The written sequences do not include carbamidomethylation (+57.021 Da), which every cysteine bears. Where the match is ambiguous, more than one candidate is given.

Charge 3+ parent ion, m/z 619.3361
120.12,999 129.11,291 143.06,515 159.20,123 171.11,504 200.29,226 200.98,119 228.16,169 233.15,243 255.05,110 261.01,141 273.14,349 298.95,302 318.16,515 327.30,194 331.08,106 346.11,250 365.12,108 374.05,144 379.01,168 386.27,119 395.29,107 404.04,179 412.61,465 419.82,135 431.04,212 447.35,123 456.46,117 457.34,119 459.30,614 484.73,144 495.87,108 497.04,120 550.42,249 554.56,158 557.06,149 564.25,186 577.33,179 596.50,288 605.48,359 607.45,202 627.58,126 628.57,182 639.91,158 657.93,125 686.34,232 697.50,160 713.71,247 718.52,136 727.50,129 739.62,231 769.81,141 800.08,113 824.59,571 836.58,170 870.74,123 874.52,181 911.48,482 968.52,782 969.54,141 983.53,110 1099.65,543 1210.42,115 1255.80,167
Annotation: y3 +LAK at 331.08, y6 +AGH at 596.50, y7 +M at 727.50, y8 +P at 824.59, y8++ at 412.61, y9 +S at 911.48, y9++ at 456.46, y10 +G at 968.52, y10++ at 484.73, y11 +M at 1099.65, y11++ at 550.42, y13 +GV at 1255.80, y13++ at 628.57, y15++ +GL at 713.71, y16++ +L at 769.81, b2 +VA at 171.11, b3 +F at 318.16, y1-H2O at 129.11, a2 at 143.06, immonium F at 120.12, y10 isotope at 969.54
Top hit: VAFLGLGVMGSPMAGHLAK (confidence 99%)
Elemental formula: C84H138N22O21S2
Calculated mass: 1854.9848 Da
Error: +0.9 ppm
Intensity explained: 50%
Bond coverage: 11 of 18
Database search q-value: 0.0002
Precursor neutral mass: 1854.986 Da

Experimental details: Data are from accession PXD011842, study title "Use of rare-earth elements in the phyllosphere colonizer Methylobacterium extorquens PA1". This sample is of Methylorubrum extorquens PA1 origin. Peptides were produced with trypsin as the protease. MS2 spectra: HCD, acquired on Orbitrap Fusion. Fragment tolerance: 0.5 m/z.